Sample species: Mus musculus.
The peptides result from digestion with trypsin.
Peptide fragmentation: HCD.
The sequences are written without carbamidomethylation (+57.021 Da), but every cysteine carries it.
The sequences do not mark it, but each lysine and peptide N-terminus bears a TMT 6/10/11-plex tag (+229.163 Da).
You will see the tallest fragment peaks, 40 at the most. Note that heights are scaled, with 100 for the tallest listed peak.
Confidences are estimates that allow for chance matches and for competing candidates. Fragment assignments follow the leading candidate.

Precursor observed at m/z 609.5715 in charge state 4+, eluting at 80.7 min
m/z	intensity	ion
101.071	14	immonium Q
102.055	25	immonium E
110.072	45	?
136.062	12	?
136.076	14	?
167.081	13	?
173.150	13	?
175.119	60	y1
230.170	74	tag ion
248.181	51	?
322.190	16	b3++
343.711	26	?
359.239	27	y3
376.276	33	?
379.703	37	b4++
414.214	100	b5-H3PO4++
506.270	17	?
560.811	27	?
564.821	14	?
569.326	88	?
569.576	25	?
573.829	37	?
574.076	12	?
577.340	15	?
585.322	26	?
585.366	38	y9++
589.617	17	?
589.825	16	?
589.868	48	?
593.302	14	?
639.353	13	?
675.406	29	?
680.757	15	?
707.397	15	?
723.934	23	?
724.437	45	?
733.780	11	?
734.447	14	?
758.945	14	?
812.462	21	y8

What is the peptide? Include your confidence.
REQDS[+79.9663]PPM[+15.9949]KPGALDAIR - 0.99

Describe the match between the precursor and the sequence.
The calculated m/z is 609.5684, so the error is +5.1 ppm.

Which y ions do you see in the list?
y1, y3, y8 and y9.

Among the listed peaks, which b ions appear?
b3 and b4.

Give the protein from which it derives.
Reticulon-1 (Rtn1, Q8K0T0), residues 483 to 499.